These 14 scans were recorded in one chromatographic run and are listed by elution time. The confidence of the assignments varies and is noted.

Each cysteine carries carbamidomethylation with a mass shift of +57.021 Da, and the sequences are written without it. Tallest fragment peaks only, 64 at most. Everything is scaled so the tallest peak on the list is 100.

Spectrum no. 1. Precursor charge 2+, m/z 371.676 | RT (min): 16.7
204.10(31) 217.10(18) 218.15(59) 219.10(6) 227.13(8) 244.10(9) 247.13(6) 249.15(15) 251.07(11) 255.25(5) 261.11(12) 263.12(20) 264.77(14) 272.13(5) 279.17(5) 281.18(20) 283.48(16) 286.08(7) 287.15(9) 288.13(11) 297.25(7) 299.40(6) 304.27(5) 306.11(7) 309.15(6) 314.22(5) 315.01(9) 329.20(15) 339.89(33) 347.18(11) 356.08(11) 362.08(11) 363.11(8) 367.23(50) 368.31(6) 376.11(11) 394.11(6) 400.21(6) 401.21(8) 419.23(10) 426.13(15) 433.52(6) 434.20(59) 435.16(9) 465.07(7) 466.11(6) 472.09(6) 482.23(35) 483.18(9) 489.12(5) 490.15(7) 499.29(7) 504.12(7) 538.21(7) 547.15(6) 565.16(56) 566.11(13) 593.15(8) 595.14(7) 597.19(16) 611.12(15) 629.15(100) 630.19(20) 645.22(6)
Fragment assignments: -
Peptide call: unassigned

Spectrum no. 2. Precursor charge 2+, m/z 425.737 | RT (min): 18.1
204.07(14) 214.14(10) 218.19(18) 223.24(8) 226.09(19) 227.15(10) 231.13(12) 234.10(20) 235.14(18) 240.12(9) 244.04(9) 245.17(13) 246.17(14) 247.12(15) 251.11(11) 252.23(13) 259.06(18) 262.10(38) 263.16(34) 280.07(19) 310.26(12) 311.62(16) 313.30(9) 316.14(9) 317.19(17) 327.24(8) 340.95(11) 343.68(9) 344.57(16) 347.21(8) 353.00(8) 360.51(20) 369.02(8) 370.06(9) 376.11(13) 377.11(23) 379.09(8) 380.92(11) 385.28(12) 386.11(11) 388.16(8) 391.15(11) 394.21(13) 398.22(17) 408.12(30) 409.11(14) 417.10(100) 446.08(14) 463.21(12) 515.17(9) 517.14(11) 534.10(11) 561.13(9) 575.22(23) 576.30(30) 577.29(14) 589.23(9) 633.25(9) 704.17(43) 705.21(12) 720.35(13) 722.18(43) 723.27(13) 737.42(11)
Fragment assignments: [(218.19, "y2+"), (259.06, "b2-NH3+"), (317.19, "y3+"), (377.11, "a3+"), (388.16, "b3-NH3+"), (417.10, "parent-H2O++"), (446.08, "y4+"), (517.14, "b4-NH3+"), (534.10, "b4+"), (575.22, "y5+"), (633.25, "b5+"), (704.17, "b6+"), (705.21, "b6+ isotope"), (722.18, "y6+"), (723.27, "y6+ isotope")]
Peptide call: KFEEVAK
Estimated confidence: high
Not ruled out: none in contention

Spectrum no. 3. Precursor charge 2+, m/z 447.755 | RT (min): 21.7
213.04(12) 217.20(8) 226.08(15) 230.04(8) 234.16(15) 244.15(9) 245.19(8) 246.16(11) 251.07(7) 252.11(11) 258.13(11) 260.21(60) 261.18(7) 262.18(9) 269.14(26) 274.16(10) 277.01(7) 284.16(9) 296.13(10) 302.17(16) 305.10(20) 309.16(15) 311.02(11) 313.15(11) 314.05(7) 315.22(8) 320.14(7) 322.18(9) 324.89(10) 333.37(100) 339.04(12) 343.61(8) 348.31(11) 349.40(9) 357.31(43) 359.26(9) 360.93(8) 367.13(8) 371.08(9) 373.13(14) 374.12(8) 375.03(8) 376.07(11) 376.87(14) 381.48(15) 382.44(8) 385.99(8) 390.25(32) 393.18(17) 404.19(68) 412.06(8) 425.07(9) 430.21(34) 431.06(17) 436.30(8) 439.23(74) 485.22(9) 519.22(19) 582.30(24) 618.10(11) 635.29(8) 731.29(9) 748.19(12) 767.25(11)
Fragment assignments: -
Peptide call: not identified

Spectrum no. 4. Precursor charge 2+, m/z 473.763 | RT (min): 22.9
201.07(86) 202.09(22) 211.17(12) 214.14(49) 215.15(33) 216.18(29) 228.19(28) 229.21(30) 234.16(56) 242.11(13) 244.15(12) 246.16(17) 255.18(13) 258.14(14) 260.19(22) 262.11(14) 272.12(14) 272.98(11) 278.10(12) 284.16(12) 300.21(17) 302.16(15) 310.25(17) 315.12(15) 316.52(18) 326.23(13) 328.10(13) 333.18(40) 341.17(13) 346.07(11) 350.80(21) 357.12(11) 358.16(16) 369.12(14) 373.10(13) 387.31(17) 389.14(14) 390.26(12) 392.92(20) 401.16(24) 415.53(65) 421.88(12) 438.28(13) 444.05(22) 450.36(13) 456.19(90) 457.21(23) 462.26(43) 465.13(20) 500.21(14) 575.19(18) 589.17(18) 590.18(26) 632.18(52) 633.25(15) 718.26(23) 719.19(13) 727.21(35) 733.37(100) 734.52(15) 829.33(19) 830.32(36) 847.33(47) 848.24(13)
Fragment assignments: [(214.14, "b2+"), (234.16, "y2+"), (315.12, "b3+"), (333.18, "y3+"), (462.26, "y4+"), (575.19, "y5+"), (632.18, "y6+"), (633.25, "y6+ isotope"), (733.37, "y7+"), (734.52, "y7+ isotope"), (847.33, "y8+"), (848.24, "y8+ isotope")]
Peptide call: VNTGIEVSK
Estimated confidence: high
Not ruled out: none in contention

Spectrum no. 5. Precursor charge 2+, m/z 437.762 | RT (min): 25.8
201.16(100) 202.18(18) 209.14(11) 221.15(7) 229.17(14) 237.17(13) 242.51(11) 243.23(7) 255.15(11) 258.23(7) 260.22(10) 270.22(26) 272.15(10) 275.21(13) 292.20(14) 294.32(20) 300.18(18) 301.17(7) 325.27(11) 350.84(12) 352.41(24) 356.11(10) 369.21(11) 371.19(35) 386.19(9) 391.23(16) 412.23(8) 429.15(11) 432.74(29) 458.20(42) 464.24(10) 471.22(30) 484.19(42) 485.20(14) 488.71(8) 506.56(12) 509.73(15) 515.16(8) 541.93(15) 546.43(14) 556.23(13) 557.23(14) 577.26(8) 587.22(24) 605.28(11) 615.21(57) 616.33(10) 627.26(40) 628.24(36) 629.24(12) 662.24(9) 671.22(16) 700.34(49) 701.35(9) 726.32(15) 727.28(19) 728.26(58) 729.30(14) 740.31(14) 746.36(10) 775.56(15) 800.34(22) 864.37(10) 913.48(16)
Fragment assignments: [(243.23, "y2-NH3+"), (260.22, "y2+"), (369.21, "b3+"), (391.23, "y3+"), (484.19, "b4+"), (485.20, "b4+ isotope"), (615.21, "b5+"), (616.33, "b5+ isotope"), (662.24, "y5+"), (728.26, "b6+"), (729.30, "b6+ isotope"), (775.56, "y6+")]
Peptide call: VLRDMLK
Estimated confidence: high
Not ruled out: none in contention

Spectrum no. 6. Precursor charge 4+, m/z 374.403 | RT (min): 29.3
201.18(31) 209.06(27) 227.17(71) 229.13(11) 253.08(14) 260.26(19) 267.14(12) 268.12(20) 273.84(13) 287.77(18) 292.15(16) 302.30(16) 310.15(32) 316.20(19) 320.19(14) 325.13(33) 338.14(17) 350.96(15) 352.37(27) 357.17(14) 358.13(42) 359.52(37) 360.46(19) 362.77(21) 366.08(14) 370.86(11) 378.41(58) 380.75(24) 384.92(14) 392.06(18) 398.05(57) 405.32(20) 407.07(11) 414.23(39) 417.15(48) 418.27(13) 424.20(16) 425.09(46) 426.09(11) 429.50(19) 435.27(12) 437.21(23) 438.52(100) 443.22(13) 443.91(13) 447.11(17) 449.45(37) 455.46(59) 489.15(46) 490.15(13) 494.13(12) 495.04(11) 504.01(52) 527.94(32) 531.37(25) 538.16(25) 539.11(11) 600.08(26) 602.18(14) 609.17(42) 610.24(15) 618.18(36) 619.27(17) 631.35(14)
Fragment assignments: [(227.17, "y2+"), (358.13, "y3+"), (370.86, "b7++"), (378.41, "y6++"), (398.05, "y10+++"), (417.15, "y11+++"), (455.46, "y12+++"), (489.15, "y4+"), (490.15, "y4+ isotope"), (504.01, "b9++"), (527.94, "y9++"), (538.16, "b5-H2O+"), (539.11, "b5-H2O+ isotope"), (618.18, "y5+"), (619.27, "y5+ isotope")]
Peptide call: MDGHDIAHEMMAH
Estimated confidence: very high
Not ruled out: none in contention

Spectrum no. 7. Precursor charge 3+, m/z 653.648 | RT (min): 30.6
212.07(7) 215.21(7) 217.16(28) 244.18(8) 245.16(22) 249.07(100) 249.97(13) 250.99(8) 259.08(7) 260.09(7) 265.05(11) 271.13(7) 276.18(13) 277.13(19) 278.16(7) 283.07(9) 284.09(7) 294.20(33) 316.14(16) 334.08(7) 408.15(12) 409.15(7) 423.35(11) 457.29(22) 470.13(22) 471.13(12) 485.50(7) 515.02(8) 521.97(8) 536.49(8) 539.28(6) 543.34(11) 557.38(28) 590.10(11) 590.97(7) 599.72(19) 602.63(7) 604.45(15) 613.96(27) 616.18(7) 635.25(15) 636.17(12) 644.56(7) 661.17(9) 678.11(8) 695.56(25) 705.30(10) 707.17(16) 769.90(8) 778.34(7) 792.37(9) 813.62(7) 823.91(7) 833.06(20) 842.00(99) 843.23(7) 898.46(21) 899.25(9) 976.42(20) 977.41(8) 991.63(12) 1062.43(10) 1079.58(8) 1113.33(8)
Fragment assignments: [(249.07, "a2+"), (259.08, "b2-H2O+"), (276.18, "y2-H2O+"), (277.13, "b2+"), (294.20, "y2+"), (316.14, "b3-H2O+"), (334.08, "b3+"), (457.29, "y3+"), (604.45, "y10++"), (695.56, "b13++"), (705.30, "y12++"), (707.17, "y5+"), (769.90, "y13++"), (813.62, "y14++"), (842.00, "y15++")]
Peptide call: YLGSESDGRTADHLYFK
Estimated confidence: very high
Not ruled out: none in contention

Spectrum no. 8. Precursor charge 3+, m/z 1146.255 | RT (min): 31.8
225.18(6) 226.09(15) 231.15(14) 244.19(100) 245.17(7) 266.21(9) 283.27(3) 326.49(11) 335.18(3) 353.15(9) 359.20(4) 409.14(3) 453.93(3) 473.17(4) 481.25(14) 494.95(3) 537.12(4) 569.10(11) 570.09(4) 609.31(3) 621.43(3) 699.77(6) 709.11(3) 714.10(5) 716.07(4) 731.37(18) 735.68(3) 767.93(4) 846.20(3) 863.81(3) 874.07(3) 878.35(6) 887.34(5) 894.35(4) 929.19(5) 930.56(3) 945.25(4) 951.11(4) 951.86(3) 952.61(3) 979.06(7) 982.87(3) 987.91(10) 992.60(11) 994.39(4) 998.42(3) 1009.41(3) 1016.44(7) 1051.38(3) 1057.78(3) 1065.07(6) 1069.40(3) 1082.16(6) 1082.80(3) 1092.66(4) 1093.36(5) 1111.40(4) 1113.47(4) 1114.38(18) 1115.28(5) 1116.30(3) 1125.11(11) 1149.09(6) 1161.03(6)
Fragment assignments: -
Peptide call: none found

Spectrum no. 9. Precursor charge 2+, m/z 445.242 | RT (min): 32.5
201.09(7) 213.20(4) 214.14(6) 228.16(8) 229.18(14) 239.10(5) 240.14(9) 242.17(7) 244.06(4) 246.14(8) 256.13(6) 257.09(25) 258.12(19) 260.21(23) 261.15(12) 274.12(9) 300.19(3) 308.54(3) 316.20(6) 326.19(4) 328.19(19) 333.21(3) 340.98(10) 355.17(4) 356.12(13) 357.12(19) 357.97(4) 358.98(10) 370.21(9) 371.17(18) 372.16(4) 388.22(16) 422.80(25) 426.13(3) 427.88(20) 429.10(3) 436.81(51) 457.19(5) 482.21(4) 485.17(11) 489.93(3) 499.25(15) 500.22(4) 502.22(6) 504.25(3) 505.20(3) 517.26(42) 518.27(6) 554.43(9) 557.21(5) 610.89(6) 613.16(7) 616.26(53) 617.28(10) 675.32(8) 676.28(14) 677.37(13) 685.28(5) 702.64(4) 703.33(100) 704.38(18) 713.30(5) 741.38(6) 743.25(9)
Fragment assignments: [(242.17, "y2-H2O+"), (246.14, "a2+"), (256.13, "b2-H2O+"), (260.21, "y2+"), (274.12, "b2+"), (355.17, "b3-H2O+"), (370.21, "y3-H2O+"), (371.17, "y3-NH3+"), (372.16, "y3-NH3+ isotope"), (388.22, "y3+"), (499.25, "y4-H2O+"), (502.22, "b4+"), (517.26, "y4+"), (518.27, "y4+ isotope"), (613.16, "b5-NH3+"), (616.26, "y5+"), (617.28, "y5+ isotope"), (685.28, "y6-H2O+"), (703.33, "y6+"), (704.38, "y6+ isotope"), (743.25, "b6+")]
Peptide call: WSVEQIK
Estimated confidence: very high
Not ruled out: none in contention

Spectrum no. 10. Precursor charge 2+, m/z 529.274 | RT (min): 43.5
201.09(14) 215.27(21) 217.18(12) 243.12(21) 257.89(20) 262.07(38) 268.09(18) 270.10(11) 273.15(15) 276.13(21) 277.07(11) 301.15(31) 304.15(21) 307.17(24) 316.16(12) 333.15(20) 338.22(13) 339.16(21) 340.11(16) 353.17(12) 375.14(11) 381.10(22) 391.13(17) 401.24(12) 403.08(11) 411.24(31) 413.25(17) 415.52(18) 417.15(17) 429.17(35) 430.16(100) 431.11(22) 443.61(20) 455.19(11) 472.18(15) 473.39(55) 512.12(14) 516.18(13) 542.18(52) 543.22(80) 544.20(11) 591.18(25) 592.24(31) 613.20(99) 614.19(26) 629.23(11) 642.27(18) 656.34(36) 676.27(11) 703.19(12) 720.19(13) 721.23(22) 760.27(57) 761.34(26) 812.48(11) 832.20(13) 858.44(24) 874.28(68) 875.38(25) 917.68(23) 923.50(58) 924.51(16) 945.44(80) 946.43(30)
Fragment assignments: [(276.13, "y2+"), (338.22, "b3+"), (391.13, "y3+"), (591.18, "y5+"), (720.19, "y6+")]
Peptide call: (-17.03)-QILESIDEK
Estimated confidence: low
Not ruled out: none in contention

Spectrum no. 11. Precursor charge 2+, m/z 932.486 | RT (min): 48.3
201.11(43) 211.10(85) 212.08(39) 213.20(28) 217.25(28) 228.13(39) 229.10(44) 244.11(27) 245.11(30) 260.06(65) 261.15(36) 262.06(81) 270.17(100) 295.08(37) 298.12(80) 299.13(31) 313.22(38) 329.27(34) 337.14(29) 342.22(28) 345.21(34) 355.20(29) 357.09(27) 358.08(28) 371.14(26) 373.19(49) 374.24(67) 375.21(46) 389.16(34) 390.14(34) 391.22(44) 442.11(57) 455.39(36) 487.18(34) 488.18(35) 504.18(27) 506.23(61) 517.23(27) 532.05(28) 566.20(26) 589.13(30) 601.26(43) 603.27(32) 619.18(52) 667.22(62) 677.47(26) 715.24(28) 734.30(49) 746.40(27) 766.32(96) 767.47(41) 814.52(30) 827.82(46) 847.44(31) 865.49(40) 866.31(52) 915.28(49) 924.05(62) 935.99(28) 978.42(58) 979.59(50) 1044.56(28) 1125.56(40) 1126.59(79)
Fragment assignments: -
Peptide call: unassigned

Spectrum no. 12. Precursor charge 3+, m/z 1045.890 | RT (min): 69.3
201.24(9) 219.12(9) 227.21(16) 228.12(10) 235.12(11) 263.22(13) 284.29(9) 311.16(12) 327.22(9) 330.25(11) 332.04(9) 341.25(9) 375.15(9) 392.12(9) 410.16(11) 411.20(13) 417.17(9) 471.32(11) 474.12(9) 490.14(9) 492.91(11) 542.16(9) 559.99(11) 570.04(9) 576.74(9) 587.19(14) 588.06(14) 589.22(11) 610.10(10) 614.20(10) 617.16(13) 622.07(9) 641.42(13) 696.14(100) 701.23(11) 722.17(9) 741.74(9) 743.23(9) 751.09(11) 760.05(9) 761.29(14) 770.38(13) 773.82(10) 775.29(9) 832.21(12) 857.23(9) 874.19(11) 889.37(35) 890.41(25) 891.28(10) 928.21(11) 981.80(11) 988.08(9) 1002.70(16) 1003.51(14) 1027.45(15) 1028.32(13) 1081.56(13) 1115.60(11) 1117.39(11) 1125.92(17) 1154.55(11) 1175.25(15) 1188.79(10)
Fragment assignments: [(411.20, "b4+"), (474.12, "y4+"), (542.16, "b5+"), (587.19, "y5+"), (641.42, "b6+"), (696.14, "y13++"), (760.05, "b15++"), (857.23, "b8+"), (1027.45, "b10+"), (1081.56, "y10+")]
Peptide call: APLEMVSEAVSFGTVQVPPDGNPIILLADR
Estimated confidence: high
Not ruled out: none in contention

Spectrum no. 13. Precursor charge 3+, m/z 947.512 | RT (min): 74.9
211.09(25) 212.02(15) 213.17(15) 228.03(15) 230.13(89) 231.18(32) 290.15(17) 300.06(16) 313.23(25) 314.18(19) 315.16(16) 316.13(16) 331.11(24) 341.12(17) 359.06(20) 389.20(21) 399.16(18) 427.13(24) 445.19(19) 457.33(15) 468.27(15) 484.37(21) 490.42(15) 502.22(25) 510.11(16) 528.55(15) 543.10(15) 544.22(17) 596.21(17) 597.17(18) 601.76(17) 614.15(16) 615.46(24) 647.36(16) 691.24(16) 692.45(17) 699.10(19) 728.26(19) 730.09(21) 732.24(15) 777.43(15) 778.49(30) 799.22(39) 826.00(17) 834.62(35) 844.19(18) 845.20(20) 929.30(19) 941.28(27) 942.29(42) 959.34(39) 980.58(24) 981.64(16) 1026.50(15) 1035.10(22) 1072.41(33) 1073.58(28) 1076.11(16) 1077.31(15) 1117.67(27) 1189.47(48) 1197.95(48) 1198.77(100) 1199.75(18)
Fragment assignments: -
Peptide call: no confident match

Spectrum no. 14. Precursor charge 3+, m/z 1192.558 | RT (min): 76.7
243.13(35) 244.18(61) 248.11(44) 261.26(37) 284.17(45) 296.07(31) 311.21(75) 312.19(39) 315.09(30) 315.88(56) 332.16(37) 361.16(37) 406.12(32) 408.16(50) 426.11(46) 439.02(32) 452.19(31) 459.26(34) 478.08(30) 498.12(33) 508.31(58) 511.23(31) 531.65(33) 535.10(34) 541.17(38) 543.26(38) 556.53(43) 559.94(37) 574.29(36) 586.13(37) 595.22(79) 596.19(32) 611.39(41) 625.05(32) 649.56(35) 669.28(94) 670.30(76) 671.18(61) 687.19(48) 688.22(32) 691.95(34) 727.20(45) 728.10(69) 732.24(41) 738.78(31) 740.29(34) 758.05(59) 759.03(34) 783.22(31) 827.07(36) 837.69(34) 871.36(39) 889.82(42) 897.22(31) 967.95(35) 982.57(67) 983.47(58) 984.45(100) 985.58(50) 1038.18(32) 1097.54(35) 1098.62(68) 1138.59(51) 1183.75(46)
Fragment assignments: -
Peptide call: not identified

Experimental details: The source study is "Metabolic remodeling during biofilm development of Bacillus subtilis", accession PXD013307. Sampled organism(s): Bacillus subtilis subsp. subtilis NCIB 3610 = ATCC 6051 = DSM 10. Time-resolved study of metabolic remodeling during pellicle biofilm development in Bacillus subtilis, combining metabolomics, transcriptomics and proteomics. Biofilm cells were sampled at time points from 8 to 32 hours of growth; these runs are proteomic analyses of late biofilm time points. Sample conditions: strain: NCIB 3610; material: pellicle biofilm cells; time: 28 h. Peptides were produced with trypsin as the protease. Ion dissociation was performed by HCD. Fragment masses are of low resolution, good to about 0.5 m/z.